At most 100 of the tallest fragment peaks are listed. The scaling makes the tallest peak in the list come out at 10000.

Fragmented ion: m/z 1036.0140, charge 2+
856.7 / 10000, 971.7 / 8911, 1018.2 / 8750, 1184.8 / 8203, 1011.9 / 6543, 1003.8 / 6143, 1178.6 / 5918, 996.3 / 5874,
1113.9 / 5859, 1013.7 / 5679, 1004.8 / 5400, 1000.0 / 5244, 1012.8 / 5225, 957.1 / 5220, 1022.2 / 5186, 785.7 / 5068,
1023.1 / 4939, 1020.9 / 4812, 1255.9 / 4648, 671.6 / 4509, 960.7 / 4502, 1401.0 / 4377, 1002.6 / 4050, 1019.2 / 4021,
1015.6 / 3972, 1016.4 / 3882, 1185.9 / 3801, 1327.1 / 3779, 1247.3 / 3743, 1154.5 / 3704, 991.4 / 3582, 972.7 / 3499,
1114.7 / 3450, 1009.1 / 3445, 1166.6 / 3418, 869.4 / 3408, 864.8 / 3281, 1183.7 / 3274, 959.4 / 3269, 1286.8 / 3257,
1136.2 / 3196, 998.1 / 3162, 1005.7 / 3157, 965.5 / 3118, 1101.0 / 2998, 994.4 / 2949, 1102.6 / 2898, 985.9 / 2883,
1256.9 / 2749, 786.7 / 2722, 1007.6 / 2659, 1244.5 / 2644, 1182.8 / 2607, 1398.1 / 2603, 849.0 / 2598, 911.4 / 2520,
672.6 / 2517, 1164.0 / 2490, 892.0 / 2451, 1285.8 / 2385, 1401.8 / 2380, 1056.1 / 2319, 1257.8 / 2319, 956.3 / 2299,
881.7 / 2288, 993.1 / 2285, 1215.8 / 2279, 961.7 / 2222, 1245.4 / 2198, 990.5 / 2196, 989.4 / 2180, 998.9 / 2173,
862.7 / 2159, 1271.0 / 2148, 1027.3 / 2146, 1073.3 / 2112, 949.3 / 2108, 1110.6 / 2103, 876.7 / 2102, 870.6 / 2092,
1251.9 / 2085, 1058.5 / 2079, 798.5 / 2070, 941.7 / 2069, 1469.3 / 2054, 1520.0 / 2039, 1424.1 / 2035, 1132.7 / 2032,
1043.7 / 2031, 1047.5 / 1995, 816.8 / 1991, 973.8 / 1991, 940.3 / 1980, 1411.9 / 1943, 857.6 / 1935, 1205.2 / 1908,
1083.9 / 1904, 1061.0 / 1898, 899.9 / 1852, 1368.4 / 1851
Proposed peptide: SSTAAANAAAAAAADANPQSALR
Reliability: confident
PTMs: none | Formula: C83H139N29O33 | Calculated mass: 2070.0090 Da | Backbone bonds with an ion: 10 of 22
Peaks accounted for:
y6	671.6
y7	785.7
y8	856.7
y9	971.7
y11	1113.9
y12	1184.8
y13	1255.9
y14	1327.1
y15	1398.1
y21(2+)	949.3
b15	1215.8
b16	1286.8
b10-18	798.5
precursor-18(2+)	1027.3
y6 13C	672.6
y7 13C	786.7
y8 13C	857.6
y9 13C	972.7
y11 13C	1114.7
y12 13C	1185.9
y13 13C	1256.9

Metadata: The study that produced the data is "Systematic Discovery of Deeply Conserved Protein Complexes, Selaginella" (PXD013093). The specimen is from Selaginella moellendorffii. The sample: run type: fraction series; material: green tissue; extract: native protein extract, size exclusion chromatography; fraction: SEC fraction 04. The protein sample was treated with trypsin for digestion. The measurements were made on Orbitrap Fusion Lumos. The fragment scans are low resolution (about ±0.5 m/z).